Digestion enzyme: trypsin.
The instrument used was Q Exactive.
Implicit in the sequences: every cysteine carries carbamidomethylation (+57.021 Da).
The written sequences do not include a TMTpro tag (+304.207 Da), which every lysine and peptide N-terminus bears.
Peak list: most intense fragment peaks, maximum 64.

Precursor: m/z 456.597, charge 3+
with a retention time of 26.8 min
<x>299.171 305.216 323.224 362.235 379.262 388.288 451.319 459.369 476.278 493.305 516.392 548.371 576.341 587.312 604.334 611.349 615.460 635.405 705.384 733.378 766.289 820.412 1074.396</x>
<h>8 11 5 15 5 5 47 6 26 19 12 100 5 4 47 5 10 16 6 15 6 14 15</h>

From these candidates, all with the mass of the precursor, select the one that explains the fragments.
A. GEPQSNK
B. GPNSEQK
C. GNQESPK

GNQESPK (C).

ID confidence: secure
Peak labels: 305.216 is intact tag, 362.235 is b1, 451.319 is y1, 476.278 is b2, 548.371 is y2, 576.341 is a3, 587.312 is b3-NH3, 604.334 is b3, 635.405 is y3, 705.384 is a4, 733.378 is b4, 820.412 is b5